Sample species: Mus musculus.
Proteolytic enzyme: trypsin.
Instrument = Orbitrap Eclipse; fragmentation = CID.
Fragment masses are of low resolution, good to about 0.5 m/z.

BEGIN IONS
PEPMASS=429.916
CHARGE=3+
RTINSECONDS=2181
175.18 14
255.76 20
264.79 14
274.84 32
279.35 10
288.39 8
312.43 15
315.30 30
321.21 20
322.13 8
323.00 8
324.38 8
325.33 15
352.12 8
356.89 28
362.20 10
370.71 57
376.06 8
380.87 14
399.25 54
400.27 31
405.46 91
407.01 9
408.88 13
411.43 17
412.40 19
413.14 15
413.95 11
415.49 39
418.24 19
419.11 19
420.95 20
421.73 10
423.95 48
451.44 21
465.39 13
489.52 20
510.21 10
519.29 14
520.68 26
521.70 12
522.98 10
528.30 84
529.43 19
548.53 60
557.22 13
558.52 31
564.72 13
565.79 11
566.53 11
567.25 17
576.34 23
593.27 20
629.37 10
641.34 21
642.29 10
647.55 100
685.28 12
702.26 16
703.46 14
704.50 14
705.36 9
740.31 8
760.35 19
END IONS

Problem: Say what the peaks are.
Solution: y1 175.18 | y3 399.25 | y4 528.30 | y4^2+ 264.79 | y5 641.34 | y5^2+ 321.21 | y6^2+ 356.89 | b1 418.24 | b3 576.34 | b4 647.55 | b4^2+ 324.38 | b5^2+ 380.87 | b4-H2O^2+ 315.30 | a3 or b8-H2O^2+ 548.53 | p-H2O^3+ 423.95 | y4 13C 529.43 | y5 13C 642.29

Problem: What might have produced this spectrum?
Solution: {"[TMTpro]-LASALESHR": "near certain"}